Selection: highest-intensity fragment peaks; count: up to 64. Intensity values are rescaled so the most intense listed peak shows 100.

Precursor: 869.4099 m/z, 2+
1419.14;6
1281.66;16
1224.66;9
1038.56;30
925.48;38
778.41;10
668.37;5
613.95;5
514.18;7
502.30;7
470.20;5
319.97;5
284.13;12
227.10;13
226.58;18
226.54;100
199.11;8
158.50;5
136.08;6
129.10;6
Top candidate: DDPEGWLFFEDVLR [strong, 90%]
Modifications: none
Monoisotopic mass: 1736.8046 Da
Error: +0.4 ppm
Intensity explained: 40%
Backbone bonds with an ion: 6 of 13
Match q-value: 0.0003
Protein: Trehalose synthase (ADP-glucose) (SAMN02745226_00050, A0A1M7RRU2)
Protein's organism: Fervidobacterium gondwanense
Measured neutral mass: 1736.805 Da
Order not fixed by the main ion series: D1-E4, F9-E10, D11-R14
Ions assigned: y4 at 502.30 | y6 at 778.41 | y7 at 925.48 | y8 at 1038.56 | y10 at 1281.66 | b5 at 514.18 | int PEG at 284.13 | int PEGW at 470.20

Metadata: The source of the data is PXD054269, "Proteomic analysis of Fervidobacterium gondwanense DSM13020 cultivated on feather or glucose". In terms of species, the sample is from Fervidobacterium gondwanense DSM 13020. The peptides result from digestion with trypsin. MS/MS acquired on Orbitrap Exploris 480.